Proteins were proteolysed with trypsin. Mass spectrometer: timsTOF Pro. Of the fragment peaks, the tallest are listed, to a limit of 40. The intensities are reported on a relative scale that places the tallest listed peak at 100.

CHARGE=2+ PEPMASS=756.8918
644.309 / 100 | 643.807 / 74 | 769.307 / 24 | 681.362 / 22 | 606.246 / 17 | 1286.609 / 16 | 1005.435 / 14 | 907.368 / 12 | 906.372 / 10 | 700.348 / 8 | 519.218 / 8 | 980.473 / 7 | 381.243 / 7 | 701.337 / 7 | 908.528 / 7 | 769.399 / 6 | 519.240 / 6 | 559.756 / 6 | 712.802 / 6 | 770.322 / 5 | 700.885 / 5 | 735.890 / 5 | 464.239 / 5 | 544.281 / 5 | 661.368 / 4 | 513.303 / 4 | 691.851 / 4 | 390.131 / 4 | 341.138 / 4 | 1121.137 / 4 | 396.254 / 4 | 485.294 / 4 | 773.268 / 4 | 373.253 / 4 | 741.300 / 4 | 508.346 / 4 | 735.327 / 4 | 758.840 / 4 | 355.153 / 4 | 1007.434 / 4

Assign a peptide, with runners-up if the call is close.
IIPAIVHYSPDC(+57.02)K
Reliability: very high

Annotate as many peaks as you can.
ion	m/z
y(11)(2+) 13C	644.31
y(11)(2+)	643.81
y(6)	769.31
int(PAIVHY)	681.36
y(5)	606.25
y(11)	1286.61
y(8)	1005.44
y(7)	906.37
y(12)(2+)	700.35
y(4)	519.22
int(PAIV)	381.24
y(9)(2+)	559.76
b(5)	508.35

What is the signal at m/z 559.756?
Identity of m/z 559.756: y(9)(2+) - the last 9 residues (IVHYSPDCK), charge 2+.